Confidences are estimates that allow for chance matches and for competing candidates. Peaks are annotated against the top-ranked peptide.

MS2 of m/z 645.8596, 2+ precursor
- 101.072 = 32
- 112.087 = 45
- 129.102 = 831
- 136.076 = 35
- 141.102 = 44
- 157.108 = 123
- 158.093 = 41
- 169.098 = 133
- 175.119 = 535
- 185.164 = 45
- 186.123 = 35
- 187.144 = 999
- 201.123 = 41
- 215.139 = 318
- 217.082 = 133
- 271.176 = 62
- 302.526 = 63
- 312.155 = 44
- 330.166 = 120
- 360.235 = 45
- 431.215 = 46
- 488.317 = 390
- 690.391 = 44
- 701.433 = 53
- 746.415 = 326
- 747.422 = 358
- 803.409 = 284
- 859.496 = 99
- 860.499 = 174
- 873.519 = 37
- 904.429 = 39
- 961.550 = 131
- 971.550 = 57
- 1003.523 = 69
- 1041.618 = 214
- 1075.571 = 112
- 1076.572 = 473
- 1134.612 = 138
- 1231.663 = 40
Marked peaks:
175.119 → y_1+ +R
488.317 → y_4+ +TVI
971.550 → y_9+
1134.612 → y_10+ +Y
803.409 → b_7+
1003.523 → b_9+ +TV
157.108 → y_1-H2O+
158.093 → y_1-NH3+
271.176 → y_2-NH3+
112.087 → immonium R-NH3
136.076 → immonium Y
Top candidate: RYSAPIDTVIR
Conf.: 85%
Other candidates: RYSAPIDTVLR (10%)
The sequence fits with Ile and with Leu.
Mods: none
Elemental formula: C57H95N17O17
Mass error: -3.5 ppm
Matched intensity: 26%
Backbone bonds with an ion: 5 of 10
Likely co-fragmented peptide: TLDTLGSLEGKR, 2+, precursor 645.36. Ions: b_2+ 215.139, b_3+ 330.166, y_3+ 360.235, b_4+ 431.215, y_7+ 746.415, y_8+ 859.496, y_10+ 1075.571

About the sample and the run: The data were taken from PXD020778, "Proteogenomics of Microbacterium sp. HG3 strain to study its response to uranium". Sample: Microbacterium sp. Sample conditions: strain: HG3. The enzyme used for digestion was trypsin. Source instrument: Q Exactive HF.